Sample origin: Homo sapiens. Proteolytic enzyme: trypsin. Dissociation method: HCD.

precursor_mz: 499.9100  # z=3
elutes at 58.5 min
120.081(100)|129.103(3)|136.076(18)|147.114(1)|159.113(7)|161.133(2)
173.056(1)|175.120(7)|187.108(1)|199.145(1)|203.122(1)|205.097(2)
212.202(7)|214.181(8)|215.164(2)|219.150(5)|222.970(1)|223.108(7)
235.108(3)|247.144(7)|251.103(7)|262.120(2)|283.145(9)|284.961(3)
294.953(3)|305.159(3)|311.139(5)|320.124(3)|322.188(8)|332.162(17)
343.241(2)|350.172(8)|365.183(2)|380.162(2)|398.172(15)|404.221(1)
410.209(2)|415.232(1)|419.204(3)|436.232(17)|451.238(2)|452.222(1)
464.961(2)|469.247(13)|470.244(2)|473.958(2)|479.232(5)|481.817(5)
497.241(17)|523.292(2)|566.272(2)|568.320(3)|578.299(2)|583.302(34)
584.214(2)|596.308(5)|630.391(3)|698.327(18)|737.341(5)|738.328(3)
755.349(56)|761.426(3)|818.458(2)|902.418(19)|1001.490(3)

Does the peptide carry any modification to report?
No, none to report.

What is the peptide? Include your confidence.
1. VSYFVFGDFNFR	99%

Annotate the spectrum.
F immonium at 120.081; Y immonium at 136.076; a2 at 159.113; internal GD at 173.056; y1 at 175.120; b2 at 187.108; internal FG at 205.097; internal FV-CO at 219.150; internal SY-CO at 223.108; internal FV at 247.144; internal SY at 251.103; internal FN at 262.120; internal YF-CO at 283.145; y2-NH3 at 305.159; internal YF at 311.139; internal FGD at 320.124; y2 at 322.188; b3-H2O at 332.162; b3 at 350.172; internal SYF-H2O at 380.162; internal SYF at 398.172; internal YFV at 410.209; y3-NH3 at 419.204; y3 at 436.232; internal FVFG at 451.238; a4 at 469.247; b4-H2O at 479.232; b4 at 497.241; y4-NH3 at 566.272; b5-H2O at 578.299; y4 at 583.302; b5 at 596.308; y5 at 698.327; y6-H2O at 737.341; y6-NH3 at 738.328; y6 at 755.349; y7 at 902.418; y8 at 1001.490

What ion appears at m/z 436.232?
The identity of the m/z 436.232 peak is y3: the last 3 residues (NFR), charge 1+.